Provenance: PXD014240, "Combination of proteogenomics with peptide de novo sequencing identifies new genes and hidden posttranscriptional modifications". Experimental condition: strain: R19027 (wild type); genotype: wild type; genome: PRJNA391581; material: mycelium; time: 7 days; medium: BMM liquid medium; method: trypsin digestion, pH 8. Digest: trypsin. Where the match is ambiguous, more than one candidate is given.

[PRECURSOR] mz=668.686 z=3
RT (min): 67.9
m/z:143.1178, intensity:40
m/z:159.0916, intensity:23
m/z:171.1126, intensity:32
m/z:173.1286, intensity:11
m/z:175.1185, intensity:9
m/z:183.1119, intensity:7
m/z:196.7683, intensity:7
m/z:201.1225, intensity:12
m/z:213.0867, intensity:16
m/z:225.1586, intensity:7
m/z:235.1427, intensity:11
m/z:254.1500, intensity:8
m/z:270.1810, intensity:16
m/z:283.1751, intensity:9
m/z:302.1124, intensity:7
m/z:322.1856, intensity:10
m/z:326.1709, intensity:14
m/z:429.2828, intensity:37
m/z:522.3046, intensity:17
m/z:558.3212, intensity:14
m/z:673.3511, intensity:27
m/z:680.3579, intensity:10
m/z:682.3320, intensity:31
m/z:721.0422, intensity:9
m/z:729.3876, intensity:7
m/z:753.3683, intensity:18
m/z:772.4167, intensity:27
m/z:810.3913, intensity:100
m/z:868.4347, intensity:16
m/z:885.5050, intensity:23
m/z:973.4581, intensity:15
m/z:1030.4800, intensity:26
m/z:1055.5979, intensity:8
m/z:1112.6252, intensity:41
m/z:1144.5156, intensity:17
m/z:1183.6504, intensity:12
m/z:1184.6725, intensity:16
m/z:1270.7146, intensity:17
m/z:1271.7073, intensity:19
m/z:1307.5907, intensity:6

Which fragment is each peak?
| m/z | ion |
|---|---|
| 143.1178 | a2 |
| 159.0916 | immonium W |
| 171.1126 | b2 |
| 270.1810 | b3 |
| 283.1751 | internal-PGK |
| 302.1124 | internal-DW |
| 429.2828 | y4 |
| 558.3212 | y5 |
| 673.3511 | y6 |
| 772.4167 | y7 |
| 885.5050 | y8 |
| 1055.5979 | y10 |
| 1112.6252 | y11 |
| 1183.6504 | y12 |
| 1270.7146 | y13 |
| 1271.7073 | y13 iso1 |

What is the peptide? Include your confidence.
#1 GLVYDWSAGGLLVDEPGKK (0.99)
Likely interfering peptide: VTATPDLYNGYGAC(cam)SIFR (3+), giving y1 175.1185, b2 201.1225, y2 322.1856, y4 522.3046, y5 682.3320, y6 753.3683, y7 810.3913, y8 973.4581, y9 1030.4800, y10 1144.5156, y11 1307.5907